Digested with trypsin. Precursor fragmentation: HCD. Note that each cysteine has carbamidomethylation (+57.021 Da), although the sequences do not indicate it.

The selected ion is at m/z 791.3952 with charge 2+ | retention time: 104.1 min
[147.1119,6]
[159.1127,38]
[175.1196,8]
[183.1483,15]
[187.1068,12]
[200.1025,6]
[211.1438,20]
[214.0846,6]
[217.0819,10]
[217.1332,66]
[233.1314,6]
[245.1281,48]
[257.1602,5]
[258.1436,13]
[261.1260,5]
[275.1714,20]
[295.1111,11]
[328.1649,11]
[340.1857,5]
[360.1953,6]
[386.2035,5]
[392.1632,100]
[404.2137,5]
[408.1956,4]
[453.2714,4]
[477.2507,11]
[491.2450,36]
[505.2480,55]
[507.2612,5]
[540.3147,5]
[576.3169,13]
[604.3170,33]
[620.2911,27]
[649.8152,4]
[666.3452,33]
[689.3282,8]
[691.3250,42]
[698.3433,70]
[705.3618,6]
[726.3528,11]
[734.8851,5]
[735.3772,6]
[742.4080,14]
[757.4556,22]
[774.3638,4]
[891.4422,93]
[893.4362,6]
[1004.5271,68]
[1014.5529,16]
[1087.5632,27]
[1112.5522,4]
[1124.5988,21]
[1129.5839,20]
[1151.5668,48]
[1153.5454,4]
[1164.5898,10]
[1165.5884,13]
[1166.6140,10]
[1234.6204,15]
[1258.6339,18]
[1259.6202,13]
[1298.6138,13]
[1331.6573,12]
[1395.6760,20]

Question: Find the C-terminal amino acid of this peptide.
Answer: That is lysine (K).

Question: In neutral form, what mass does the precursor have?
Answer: Subtract 1.00728 from the m/z and multiply the result by 2: 1580.776 Da.

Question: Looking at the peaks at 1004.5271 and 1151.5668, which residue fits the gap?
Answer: The distance between the peaks is 147.0397, which fits the residue mass of methionine (M) with oxidation, 147.0354.

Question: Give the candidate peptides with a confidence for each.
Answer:
1. SVPFM[Oxidation]LVTAESEQK, probability 99%

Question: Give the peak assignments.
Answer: [(392.1632, "internal-PFM[Oxidation]"), (891.4422, "y8+"), (698.3433, "y12++"), (1004.5271, "y9+"), (217.1332, "internal-PF-CO"), (505.2480, "internal-PFM[Oxidation]L"), (1151.5668, "y10+"), (245.1281, "internal-PF"), (691.3250, "y6+"), (159.1127, "a2+"), (491.2450, "y4+"), (666.3452, "y12-CH4SO++"), (604.3170, "internal-PFM[Oxidation]LV"), (620.2911, "y5+"), (1087.5632, "y10-CH4SO+"), (275.1714, "y2+"), (1395.6760, "y12+"), (258.1436, "y2-NH3+"), (1298.6138, "y11+"), (187.1068, "b2+"), (295.1111, "internal-FM[Oxidation]"), (217.0819, "internal-ES"), (689.3282, "y12-H2O++"), (360.1953, "internal-M[Oxidation]LV"), (233.1314, "internal-M[Oxidation]L-CO"), (147.1119, "y1+"), (705.3618, "internal-PFM[Oxidation]LVT"), (404.2137, "y3+"), (257.1602, "y2-H2O+"), (507.2612, "internal-FM[Oxidation]LV"), (386.2035, "y3-H2O+"), (261.1260, "internal-M[Oxidation]L"), (649.8152, "y11++"), (774.3638, "y7-H2O+"), (408.1956, "internal-FM[Oxidation]L")]

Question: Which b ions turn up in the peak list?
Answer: b2.

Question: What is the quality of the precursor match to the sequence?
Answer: +0.1 ppm, based on a calculated m/z of 791.3951.

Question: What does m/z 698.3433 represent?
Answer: m/z: 698.3433 | Ion: y12++ | Description: the last 12 residues (PFMLVTAESEQK), charge 2+